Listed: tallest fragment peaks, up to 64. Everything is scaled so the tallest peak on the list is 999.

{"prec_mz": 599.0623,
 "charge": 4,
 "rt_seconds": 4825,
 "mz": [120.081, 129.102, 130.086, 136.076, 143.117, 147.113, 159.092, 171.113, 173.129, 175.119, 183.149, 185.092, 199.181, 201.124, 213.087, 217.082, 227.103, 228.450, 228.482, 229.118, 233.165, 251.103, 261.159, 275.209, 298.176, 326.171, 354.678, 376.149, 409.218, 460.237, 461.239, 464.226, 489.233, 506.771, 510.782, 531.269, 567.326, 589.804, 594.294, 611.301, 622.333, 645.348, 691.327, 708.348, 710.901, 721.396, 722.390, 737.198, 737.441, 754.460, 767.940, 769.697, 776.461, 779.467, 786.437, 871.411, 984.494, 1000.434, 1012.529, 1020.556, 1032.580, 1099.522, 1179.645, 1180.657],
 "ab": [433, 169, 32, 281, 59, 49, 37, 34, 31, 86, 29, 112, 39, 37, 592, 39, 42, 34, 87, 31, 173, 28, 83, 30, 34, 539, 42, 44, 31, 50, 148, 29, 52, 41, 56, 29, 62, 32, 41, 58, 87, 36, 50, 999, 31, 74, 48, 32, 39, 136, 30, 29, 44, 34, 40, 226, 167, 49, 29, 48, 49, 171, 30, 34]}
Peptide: YDNLHLEDLFIGNKVNVFSR
Match probability: 0.90
Other possibilities: none found
Mods: none | Theoretical neutral mass: 2392.2175 Da | Precursor mass error: +1.1 ppm | Bonds covered: 7 of 19 | Taxon: Homo sapiens
Assigned peaks: 175.119 (y1+ +R) | 409.218 (y3+ +FS) | 622.333 (y5+ +NV) | 721.396 (y6+ +V) | 1020.556 (y9+ +GNK) | 510.782 (y9++) | 567.326 (y10++ +I) | 1000.434 (b8+) | 984.494 (b17-NH3++) | 251.103 (a2+) | 120.081 (F immonium) | 136.076 (Y immonium)

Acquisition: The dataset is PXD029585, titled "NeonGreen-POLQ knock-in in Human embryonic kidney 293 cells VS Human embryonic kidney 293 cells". Taxon: Homo sapiens. Sample details: strain: HEK-293T; material: nuclear extract; extract: mNeonGreen-Trap immunoprecipitation. The proteins were cleaved with trypsin. Precursors were fragmented using HCD; instrument: Orbitrap Exploris 480.